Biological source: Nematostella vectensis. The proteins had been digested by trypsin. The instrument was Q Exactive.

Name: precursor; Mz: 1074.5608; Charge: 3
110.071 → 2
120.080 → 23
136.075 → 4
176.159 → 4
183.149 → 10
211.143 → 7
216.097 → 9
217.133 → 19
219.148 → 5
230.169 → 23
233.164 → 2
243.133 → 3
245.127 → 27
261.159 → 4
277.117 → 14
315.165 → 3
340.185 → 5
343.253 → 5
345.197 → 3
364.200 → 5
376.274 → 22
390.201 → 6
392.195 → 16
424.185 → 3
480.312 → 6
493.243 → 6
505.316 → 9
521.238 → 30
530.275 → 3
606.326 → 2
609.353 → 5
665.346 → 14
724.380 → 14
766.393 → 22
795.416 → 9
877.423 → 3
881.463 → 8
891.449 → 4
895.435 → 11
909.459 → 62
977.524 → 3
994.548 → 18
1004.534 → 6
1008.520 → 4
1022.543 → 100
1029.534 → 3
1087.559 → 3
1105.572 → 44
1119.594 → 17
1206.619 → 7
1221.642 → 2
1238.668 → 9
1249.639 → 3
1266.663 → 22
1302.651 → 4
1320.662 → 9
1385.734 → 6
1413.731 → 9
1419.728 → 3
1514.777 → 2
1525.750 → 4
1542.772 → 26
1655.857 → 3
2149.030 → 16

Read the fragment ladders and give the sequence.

Precursor record: m/z 1074.5608 | charge 3+ | neutral mass 3220.661 Da.

Start at 19.018 (water plus a proton) and follow the y series from the C-terminus:
y1 376.274: +357.256 = K(+229.16)
y2 505.316: +129.042 = E
y3 665.346: +160.030 = C(+57.02)
y4 766.393: +101.047 = T
y5 895.435: +129.042 = E
y6 1008.520: +113.085 = L/I
y7 1105.572: +97.052 = P
y8 1206.619: +101.047 = T
y9 1320.662: +114.043 = N
y10 1419.728: +99.066 = V
Interval from the last y ion to the full peptide (MH+): 1801.94 = a gap that this step does not resolve

We read the b series from the N-terminus, starting from a proton (1.007):
b1 343.253: +342.246 = L/I with the terminal +229.16
b2 480.312: +137.059 = H
b3 609.353: +129.041 = E
b4 724.380: +115.027 = D
b5 795.416: +71.036 = A
b6 909.459: +114.043 = N
b7 1022.543: +113.084 = L/I
b8 1119.594: +97.051 = P
b9 1266.663: +147.069 = F
b10 1413.731: +147.068 = F
b11 1542.772: +129.041 = E
b12 1655.857: +113.085 = L/I

Joining the ladders at b 1655.857 and y 1419.728: 147.09 = F

The peptide matched here is [TMT6plex]-LHEDANLPFFEIFVNTPLETC[Carbamidomethyl]EK[TMT6plex]; its mass is calculated as 3220.652 Da. The mass differences alone cannot distinguish L from I.

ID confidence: very high, 99%
Ion assignments: y1 = 376.27; y2 = 505.32; y3 = 665.35; y4 = 766.39; y5 = 895.44; y6 = 1008.52; y7 = 1105.57; y8 = 1206.62; y9 = 1320.66; y10 = 1419.73; y19^2 = 1249.64; b1 = 343.25; b2 = 480.31; b3 = 609.35; b4 = 724.38; b5 = 795.42; b6 = 909.46; b7 = 1022.54; b8 = 1119.59; b9 = 1266.66; b10 = 1413.73; b11 = 1542.77; b12 = 1655.86; y5-H2O = 877.42; y7-H2O = 1087.56; y9-H2O = 1302.65; b6-H2O = 891.45; b7-H2O = 1004.53; b11-NH3 = 1525.75; a6 = 881.46; a7 = 994.55; a9 = 1238.67; a10 = 1385.73; a11 = 1514.78; int LP-CO = 183.15; int LP = 211.14; int NT = 216.10; int PF-CO = 217.13; int IF-CO = 233.16; int EI = 243.13; int PF = 245.13; int IF = 261.16; int FE = 277.12; int VNT = 315.17; int PLE = 340.19; int FEI = 390.20; int PFF = 392.20; int FFE = 424.19; int PFFE = 521.24; immonium H = 110.07; immonium F = 120.08; cleaved tag = 230.17